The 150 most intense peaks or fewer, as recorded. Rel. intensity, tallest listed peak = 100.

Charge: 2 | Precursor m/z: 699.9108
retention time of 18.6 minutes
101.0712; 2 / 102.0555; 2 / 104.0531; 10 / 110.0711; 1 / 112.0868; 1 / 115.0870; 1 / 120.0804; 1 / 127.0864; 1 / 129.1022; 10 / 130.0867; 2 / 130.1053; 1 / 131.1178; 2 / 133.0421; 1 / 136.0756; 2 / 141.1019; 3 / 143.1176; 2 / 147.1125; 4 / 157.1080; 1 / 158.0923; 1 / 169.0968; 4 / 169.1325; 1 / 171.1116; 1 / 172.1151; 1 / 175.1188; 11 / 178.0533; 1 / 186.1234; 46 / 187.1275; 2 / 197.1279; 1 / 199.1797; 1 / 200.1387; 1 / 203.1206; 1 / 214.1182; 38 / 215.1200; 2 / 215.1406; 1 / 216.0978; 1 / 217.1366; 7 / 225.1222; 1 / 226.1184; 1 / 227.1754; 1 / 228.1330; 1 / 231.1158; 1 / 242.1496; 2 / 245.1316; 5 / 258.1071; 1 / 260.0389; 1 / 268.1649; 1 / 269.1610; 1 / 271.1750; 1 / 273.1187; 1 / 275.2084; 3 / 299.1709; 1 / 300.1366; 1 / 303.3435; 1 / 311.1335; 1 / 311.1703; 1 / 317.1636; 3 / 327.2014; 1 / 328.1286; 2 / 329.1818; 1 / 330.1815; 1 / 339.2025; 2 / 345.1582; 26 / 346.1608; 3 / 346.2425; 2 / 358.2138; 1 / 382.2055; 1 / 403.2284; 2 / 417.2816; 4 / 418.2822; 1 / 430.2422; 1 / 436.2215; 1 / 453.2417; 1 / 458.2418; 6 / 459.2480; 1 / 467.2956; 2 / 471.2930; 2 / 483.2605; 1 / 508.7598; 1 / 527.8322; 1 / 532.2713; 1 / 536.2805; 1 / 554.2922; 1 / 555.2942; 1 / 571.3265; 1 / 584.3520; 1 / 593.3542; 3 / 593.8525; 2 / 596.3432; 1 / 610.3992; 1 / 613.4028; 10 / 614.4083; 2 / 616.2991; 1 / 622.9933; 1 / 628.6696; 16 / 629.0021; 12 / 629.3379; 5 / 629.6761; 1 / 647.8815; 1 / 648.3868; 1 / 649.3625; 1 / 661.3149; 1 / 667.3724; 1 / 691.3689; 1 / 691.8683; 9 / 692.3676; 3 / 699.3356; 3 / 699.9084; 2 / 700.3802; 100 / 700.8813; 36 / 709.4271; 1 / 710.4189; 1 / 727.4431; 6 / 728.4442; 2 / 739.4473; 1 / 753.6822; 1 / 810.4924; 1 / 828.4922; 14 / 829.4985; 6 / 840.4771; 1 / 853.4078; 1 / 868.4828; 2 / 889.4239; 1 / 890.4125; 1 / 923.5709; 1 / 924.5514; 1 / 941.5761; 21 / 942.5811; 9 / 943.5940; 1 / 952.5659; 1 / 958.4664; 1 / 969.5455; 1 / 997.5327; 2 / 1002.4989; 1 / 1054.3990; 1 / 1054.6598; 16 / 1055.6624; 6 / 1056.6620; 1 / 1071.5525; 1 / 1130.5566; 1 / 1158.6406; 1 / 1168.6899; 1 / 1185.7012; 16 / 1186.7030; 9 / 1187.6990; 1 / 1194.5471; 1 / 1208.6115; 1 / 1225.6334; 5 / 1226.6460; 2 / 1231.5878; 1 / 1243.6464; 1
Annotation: Imm-M 104.0531 | y1-H2O 129.1022 | y1-NH3 130.0867 | y1-H2O M+1 130.1053 | internal VA-CO 143.1176 | y1 147.1125 | internal PV-CO 169.1325 | internal VA 171.1116 | a2 186.1234 | a2 M+1 187.1275 | internal PV 197.1279 | internal IL-CO 199.1797 | internal AK 200.1387 | internal VM-CO 203.1206 | b2 214.1182 | b2 M+1 215.1200 | internal LT 215.1406 | internal TN 216.0978 | internal MI-CO 217.1366 | internal IL 227.1754 | internal VM 231.1158 | internal VAA 242.1496 | internal MI 245.1316 | internal PVA 268.1649 | internal AAK 271.1750 | y2 275.2084 | internal NPV 311.1703 | a3 317.1636 | b3-NH3 328.1286 | internal LTN 329.1818 | internal PVAA 339.2025 | b3 345.1582 | b3 M+1 346.1608 | y3 346.2425 | internal MIL 358.2138 | internal NPVA 382.2055 | y4 417.2816 | y4 M+1 418.2822 | b4 458.2418 | b4 M+1 459.2480 | internal PVAAK 467.2956 | y9^2+ 471.2930 | y10^2+ 527.8322 | b5 571.3265 | y11-H2O^2+ 584.3520 | y11^2+ 593.3542 | y11^2+ M+1 593.8525 | y6 613.4028 | y6 M+1 614.4083 | prec^2+ 699.9084 | y7-NH3 710.4189 | y7 727.4431 | y7 M+1 728.4442 | y8 828.4922 | y8 M+1 829.4985 | y9-H2O 923.5709 | y9-NH3 924.5514 | y9 941.5761 | y9 M+1 942.5811 | y10 1054.6598 | y10 M+1 1055.6624 | y10 M+2 1056.6620 | y11 1185.7012 | y11 M+1 1186.7030 | y11 M+2 1187.6990
Suggested sequence: NVMILTNPVAAKK
Estimated confidence: 99%
Next best: nothing close
Elemental formula: C62H111N17O17S
Precursor mass error: +0.4 ppm
Explained intensity: 55%
Bond coverage: 10 of 12
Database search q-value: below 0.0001
Protein: Testin (TES, Q9UGI8)
Position in protein: 90-102
Species: Homo sapiens
Neutral mass: 1397.807 Da
Residues whose order the peaks leave open: N1-V2, P8-V9

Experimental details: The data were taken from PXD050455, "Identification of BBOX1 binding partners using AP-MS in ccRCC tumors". Biological source: Homo sapiens. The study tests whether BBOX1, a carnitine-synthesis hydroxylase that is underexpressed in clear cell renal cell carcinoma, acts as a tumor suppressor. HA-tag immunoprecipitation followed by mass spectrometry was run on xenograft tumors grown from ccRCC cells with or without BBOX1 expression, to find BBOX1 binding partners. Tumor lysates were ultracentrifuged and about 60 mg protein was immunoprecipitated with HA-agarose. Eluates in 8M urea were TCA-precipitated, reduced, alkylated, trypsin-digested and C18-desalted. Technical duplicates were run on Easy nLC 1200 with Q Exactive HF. Recorded for this sample: material: cell-derived xenograft tumor; extract: HA-agarose immunoprecipitate, tryptic digest. Proteins were proteolysed with trypsin. Acquired on Q Exactive HF with HCD.